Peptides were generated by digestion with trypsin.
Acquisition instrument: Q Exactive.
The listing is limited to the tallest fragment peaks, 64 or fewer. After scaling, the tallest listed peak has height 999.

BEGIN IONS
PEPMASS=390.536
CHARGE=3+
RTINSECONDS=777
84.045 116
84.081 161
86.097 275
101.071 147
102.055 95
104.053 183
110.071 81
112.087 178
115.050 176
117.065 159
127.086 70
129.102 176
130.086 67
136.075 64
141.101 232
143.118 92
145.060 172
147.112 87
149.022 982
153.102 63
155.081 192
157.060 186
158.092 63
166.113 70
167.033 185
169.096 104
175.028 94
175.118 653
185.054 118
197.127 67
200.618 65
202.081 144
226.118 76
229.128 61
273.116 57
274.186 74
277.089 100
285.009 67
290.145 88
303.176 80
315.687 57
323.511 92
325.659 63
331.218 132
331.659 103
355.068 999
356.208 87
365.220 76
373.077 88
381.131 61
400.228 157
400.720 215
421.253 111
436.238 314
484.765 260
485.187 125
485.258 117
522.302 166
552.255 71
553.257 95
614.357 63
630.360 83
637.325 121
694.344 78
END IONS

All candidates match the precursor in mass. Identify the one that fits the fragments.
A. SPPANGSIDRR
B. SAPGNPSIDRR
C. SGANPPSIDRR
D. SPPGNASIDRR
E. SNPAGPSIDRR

Result: E, SNPAGPSIDRR.

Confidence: 99%
Fragment annotation:
| m/z | ion |
|---|---|
| 175.118 | y1 |
| 436.238 | y8(2+) |
| 86.097 | immonium L/I |
| 484.765 | y9(2+) |
| 400.720 | y7(2+) |
| 112.087 | immonium R-NH3 |
| 202.081 | b2 |
| 331.218 | y2 |
| 185.054 | b2-NH3 |
| 323.511 | y9(3+) |
| 226.118 | internal-PAG |
| 166.113 | y2(2+) |
| 158.092 | y1-NH3 |
Looks chimeric with: SGDTFVR [z=2] - b2 145.060, y2 274.186, y3 421.253, y4 522.302, y5 637.325, y6 694.344